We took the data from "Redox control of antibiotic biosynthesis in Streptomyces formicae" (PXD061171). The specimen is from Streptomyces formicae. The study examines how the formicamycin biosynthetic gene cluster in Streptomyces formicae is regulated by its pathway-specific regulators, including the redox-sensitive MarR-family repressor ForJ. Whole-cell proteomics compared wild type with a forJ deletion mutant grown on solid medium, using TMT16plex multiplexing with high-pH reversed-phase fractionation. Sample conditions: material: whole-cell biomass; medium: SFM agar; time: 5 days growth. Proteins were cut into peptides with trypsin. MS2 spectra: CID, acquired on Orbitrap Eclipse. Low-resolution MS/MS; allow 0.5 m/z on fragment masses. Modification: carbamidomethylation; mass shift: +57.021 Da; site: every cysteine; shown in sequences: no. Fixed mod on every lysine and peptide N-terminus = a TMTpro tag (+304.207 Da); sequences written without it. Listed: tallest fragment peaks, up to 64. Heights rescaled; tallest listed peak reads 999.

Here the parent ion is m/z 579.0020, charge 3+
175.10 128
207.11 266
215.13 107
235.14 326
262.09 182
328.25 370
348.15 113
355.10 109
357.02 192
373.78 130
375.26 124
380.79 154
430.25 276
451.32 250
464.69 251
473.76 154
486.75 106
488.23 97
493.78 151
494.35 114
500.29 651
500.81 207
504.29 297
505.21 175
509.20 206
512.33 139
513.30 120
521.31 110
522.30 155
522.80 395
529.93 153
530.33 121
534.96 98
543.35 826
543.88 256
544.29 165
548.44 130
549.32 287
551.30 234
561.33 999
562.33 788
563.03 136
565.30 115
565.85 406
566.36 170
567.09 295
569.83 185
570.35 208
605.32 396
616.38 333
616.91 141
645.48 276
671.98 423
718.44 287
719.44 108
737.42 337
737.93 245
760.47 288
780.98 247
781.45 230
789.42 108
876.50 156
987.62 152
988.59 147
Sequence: LDAGVVSALTELSR, strong, 90%
Molecular formula: C69[13C]7H132N18[15N]2O25
Monoisotopic mass: 1733.9848 Da
Mass error: -0.4 ppm
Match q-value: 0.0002
Measured neutral mass: 1733.984 Da
Order taken from the database: L1-V5
Annotation:
mz,ion
175.10,y1
262.09,y2
375.26,y3
473.76,b7^2+
488.23,y9^2+
500.29,b8-18^2+
504.29,y4
565.85,b9^2+
605.32,y5
616.38,b10^2+
671.98,b11-18^2+
718.44,y6
719.44,y6 iso1
737.42,b12^2+
760.47,b5
780.98,b13^2+
789.42,y7
876.50,y8